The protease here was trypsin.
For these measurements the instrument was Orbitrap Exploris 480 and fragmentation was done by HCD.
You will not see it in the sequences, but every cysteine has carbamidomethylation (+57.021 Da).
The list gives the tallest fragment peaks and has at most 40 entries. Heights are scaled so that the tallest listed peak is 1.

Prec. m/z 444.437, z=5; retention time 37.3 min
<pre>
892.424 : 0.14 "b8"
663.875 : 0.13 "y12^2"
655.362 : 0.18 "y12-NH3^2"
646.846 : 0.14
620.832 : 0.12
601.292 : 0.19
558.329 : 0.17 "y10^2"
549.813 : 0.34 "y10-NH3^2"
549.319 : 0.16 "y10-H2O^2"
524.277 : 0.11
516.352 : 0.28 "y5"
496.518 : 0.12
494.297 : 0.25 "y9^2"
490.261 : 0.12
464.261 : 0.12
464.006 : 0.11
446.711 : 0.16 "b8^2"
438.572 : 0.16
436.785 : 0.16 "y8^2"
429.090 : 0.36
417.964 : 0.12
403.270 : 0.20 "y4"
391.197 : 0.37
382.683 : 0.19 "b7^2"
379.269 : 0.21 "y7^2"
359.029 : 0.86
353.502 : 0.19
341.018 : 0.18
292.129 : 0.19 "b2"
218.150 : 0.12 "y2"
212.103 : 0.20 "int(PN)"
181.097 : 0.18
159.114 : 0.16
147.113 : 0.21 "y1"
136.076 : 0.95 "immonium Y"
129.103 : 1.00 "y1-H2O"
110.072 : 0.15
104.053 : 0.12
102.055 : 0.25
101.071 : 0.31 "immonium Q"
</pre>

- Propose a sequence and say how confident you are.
  YQTKGDAQPNQDDLKIGKAK, probability 0.99

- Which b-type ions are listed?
  b2, b7 and b8.